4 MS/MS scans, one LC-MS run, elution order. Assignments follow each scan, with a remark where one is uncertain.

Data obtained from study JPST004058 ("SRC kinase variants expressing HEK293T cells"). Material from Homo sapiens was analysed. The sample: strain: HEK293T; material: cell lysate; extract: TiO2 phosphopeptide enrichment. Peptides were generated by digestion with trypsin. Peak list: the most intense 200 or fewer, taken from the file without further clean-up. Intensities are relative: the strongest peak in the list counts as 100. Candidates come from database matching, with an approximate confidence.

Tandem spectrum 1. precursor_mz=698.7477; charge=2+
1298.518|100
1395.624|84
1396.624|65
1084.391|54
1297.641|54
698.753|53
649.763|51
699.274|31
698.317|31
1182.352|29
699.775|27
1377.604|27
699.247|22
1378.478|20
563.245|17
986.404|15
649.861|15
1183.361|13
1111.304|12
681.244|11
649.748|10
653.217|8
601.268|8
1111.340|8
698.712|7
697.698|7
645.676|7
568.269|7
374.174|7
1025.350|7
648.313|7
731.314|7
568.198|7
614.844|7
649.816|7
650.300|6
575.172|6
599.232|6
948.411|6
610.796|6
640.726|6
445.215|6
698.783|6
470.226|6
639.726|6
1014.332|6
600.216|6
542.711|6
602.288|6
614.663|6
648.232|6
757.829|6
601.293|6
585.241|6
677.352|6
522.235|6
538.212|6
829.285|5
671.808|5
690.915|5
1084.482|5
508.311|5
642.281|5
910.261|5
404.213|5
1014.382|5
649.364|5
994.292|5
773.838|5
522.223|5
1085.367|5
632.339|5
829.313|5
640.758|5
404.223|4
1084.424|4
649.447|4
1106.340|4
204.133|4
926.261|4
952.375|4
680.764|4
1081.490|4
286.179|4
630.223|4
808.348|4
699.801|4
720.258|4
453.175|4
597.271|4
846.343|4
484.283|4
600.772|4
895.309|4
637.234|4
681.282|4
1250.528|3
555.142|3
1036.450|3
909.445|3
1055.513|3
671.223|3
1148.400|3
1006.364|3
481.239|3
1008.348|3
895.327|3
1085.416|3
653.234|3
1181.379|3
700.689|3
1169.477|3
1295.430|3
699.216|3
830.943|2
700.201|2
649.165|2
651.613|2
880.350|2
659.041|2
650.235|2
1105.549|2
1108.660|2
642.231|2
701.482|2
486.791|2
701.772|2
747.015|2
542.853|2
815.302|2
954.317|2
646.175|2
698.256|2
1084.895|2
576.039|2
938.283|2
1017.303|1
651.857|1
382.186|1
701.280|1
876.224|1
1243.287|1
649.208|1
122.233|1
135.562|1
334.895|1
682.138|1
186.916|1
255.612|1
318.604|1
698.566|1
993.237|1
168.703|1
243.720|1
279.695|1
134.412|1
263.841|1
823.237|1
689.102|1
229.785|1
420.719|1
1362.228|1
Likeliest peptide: TIAS(+79.97)DS(+79.97)EEEAGK
Posterior probability: 99%
Monoisotopic mass: 1395.4844 Da | Share of listed intensity explained: 18% | Species: Homo sapiens | Neutral mass: 1395.481 Da | Order not fixed by the main ion series: S6-E8, E9-A10, G11-K12
Interpreted peaks: 204.13 -> y2; 286.18 -> b3; 404.21 -> y4; 453.18 -> b4; 470.23 -> b5-H3PO4; 568.20 -> b5; 599.23 -> y11-H3PO4²⁺; 637.23 -> b6-H3PO4; 648.23 -> y11²⁺; 649.76 -> p-H3PO4²⁺; 731.31 -> y7-H3PO4; 829.29 -> y7; 846.34 -> y8-H3PO4; 895.31 -> b8-H3PO4; 1084.39 -> y10-H3PO4; 1111.34 -> y9; 1182.35 -> y10; 1183.36 -> y10 13C; 1295.43 -> y11

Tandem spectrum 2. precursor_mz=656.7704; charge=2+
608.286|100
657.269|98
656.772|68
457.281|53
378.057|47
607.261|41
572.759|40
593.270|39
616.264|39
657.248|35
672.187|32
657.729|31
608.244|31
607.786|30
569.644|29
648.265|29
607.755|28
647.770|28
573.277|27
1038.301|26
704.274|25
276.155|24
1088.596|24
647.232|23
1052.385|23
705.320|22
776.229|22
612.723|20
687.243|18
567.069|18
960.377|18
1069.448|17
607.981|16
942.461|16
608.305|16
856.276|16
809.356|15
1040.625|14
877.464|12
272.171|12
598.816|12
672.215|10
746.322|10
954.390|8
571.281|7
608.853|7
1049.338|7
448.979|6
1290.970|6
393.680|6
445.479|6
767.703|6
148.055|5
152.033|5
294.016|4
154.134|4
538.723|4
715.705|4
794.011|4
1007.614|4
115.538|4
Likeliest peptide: S(+79.97)HSLS(+79.97)PSPVNK
Posterior probability: 55%
Could also be: S(+79.97)HS(+79.97)LSPSPVNK - 30%; something unlisted - 15%
Species: Homo sapiens | Neutral mass: 1311.526 Da
Interpreted peaks, assuming the first: 457.28 -> y4; 573.28 -> y10²⁺; 607.79 -> p-H3PO4²⁺; 647.77 -> p-H2O²⁺; 648.27 -> p-NH3²⁺; 656.77 -> p²⁺; 657.27 -> p²⁺ 13C; 672.19 -> b5; 856.28 -> b7; 1052.39 -> b9

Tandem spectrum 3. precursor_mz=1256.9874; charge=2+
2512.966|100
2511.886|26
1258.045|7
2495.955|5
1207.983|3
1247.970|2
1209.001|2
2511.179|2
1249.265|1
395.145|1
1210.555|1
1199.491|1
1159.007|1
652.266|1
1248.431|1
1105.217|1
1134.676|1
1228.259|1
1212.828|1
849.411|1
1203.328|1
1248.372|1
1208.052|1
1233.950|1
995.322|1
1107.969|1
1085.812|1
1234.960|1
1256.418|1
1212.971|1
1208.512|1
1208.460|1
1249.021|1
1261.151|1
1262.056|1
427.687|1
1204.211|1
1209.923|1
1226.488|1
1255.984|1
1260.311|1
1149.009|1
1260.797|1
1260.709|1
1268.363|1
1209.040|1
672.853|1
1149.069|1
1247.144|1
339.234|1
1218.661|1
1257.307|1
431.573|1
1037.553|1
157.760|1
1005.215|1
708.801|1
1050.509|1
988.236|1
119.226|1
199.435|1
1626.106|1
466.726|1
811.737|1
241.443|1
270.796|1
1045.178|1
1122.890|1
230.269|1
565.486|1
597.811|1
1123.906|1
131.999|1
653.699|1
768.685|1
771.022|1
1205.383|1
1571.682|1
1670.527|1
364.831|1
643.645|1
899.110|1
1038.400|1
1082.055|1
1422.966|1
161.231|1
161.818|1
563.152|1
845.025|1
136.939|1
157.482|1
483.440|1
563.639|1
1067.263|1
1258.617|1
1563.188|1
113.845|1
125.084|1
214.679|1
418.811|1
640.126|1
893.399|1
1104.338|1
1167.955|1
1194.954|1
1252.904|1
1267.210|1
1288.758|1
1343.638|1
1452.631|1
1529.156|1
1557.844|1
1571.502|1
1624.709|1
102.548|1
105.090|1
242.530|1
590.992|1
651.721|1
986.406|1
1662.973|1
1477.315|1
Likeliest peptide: RAS(+79.97)WASENGETDAEGTQM(+15.99)T(+79.97)PAK
Posterior probability: 25%
Could also be: RASWAS(+79.97)ENGETDAEGTQM(+15.99)T(+79.97)PAK - 5%; RAS(+79.97)WAS(+79.97)ENGETDAEGTQM(+15.99)TPAK - 5%; RAS(+79.97)WASENGETDAEGT(+79.97)QM(+15.99)TPAK - 5%; something unlisted - 60%
Neutral mass: 2511.960 Da
Interpreted peaks, assuming the first: 395.15 -> b3; 652.27 -> b5; 1207.98 -> p-H3PO4²⁺; 1226.49 -> y11-H2O; 1247.97 -> p-H2O²⁺; 2512.97 -> p

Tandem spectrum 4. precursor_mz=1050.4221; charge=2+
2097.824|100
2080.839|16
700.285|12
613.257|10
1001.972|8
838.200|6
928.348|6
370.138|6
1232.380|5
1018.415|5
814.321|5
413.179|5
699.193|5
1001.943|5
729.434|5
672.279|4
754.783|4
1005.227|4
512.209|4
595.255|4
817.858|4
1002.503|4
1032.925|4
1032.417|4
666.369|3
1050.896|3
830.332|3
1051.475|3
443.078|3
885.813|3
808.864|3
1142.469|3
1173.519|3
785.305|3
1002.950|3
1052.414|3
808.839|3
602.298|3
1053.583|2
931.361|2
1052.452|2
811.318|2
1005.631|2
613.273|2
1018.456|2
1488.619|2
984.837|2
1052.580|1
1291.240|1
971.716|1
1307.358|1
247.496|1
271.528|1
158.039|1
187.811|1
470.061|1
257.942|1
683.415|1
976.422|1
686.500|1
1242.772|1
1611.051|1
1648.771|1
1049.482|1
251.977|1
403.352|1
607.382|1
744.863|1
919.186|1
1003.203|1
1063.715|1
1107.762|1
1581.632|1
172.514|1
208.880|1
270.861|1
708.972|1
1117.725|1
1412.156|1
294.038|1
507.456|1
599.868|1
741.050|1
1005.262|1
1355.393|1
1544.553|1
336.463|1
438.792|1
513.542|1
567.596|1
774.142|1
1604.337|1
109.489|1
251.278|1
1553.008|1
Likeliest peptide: (-17.03)-QNSGAATSEETLNDS(+79.97)LEDR
Posterior probability: 85%
Could also be: something unlisted - 15%
Monoisotopic mass: 2098.8328 Da | Share of listed intensity explained: 16% | Species: Homo sapiens | Neutral mass: 2098.830 Da | Order not fixed by the main ion series: Q1-G4, T11-L12, N13-R19
Interpreted peaks: 370.14 -> b4; 512.21 -> b6; 595.26 -> b7-H2O; 613.26 -> b7; 700.29 -> b8; 811.32 -> b9-H2O; 830.33 -> y14²⁺; 928.35 -> y7; 1142.47 -> y9; 1173.52 -> y10-H3PO4